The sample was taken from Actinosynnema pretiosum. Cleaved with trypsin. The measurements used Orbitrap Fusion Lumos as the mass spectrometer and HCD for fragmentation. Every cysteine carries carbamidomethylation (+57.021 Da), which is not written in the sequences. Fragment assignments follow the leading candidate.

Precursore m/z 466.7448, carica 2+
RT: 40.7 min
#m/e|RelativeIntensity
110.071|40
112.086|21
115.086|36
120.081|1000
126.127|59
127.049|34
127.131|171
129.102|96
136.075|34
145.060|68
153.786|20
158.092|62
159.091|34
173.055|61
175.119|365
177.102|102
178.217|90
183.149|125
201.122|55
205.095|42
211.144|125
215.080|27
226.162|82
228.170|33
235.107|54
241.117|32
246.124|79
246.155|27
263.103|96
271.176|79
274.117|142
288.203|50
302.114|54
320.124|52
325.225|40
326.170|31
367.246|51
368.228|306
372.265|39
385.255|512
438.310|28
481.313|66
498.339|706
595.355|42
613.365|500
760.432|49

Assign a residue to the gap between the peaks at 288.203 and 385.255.
Taking the difference yields 97.052, in agreement with proline (P), residue mass 97.053.

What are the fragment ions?
175.12 (y(1)+) | 288.20 (y(2)+) | 385.26 (y(3)+) | 498.34 (y(4)+) | 613.37 (y(5)+) | 760.43 (y(6)+) | 173.06 (b(2)+) | 320.12 (b(3)+) | 158.09 (y(1)-NH3+) | 271.18 (y(2)-NH3+) | 367.25 (y(3)-H2O+) | 368.23 (y(3)-NH3+) | 481.31 (y(4)-NH3+) | 595.36 (y(5)-H2O+) | 302.11 (b(3)-H2O+) | 145.06 (a(2)+) | 177.10 (int(GF-CO)) | 183.15 (int(LP-CO)) | 205.10 (int(GF)) | 211.14 (int(LP)) | 235.11 (int(FD-CO)) | 263.10 (int(FD)) | 326.17 (int(DLP)) | 112.09 (immonium R-NH3) | 120.08 (immonium F)

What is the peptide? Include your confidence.
1) DGFDLPLR [very strong, 99%]